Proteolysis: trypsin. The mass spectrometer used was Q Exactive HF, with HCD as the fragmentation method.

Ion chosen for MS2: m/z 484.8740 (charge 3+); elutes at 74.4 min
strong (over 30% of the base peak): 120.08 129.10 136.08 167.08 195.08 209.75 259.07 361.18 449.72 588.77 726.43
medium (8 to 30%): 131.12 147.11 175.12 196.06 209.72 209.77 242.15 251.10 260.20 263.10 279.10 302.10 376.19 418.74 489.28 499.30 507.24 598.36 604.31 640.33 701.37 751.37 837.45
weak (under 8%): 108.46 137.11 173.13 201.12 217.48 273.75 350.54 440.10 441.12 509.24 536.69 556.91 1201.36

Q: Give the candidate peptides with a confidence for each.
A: EM(ox)YDFFDKGER (99%)

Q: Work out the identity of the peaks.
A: 175.12 [y1] | 361.18 [y3] | 489.28 [y4] | 604.31 [y5] | 751.37 [y6] | 376.19 [y6^2] | 449.72 [y7^2] | 507.24 [y8^2] | 588.77 [y9^2] | 259.07 [b2-H2O] | 251.10 [internal YD-CO] | 263.10 [internal DF] | 279.10 [internal YD] | 120.08 [imm(F)] | 136.08 [imm(Y)]

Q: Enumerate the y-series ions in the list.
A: y1, y3, y4, y5, y6, y7, y8 and y9.

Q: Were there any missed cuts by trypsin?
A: It contains 1, located after K8.

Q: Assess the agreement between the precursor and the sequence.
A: Using the theoretical m/z of 484.8749, one obtains an error of -1.8 ppm.